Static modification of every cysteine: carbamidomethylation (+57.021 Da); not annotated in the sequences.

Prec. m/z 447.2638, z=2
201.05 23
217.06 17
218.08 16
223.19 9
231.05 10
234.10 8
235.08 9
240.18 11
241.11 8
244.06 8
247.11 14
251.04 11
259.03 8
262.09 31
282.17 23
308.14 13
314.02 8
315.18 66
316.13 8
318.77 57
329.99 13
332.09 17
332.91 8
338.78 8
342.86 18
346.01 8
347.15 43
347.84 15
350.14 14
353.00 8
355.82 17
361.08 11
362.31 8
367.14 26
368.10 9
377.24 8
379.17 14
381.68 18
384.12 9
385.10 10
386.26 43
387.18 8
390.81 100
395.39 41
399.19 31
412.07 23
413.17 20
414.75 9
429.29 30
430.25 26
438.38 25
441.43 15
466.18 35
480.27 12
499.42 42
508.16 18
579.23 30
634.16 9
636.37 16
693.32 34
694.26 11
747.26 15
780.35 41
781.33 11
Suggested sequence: LSGHLAPAK
Confidence: secure
Modifications: none | Chemical formula: C40H68N12O11 | Mass error: -0.0 ppm | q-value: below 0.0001 | Protein match: Uncharacterized protein YdjG (ydjG, O34434) | Position in protein: 87-95 | Observed mass: 892.513 Da | Stretches of unproven order: none
Matched peaks: b2 at 201.05; y2 at 218.08; y3 at 315.18; y6++ at 318.77; y7++ at 347.15; y4 at 386.26; y4 M+1 at 387.18; y8++ at 390.81; p-H2O++ at 438.38; y5 at 499.42; b5 at 508.16; b6 at 579.23; y6 at 636.37; y7 at 693.32; y7 M+1 at 694.26; b8 at 747.26; y8 at 780.35; y8 M+1 at 781.33

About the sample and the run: The biological source of the sample is Bacillus subtilis subsp. subtilis NCIB 3610 = ATCC 6051 = DSM 10. The protease here was trypsin. Which fragmentation method? HCD. MS2 resolution: low (0.5 m/z tolerance).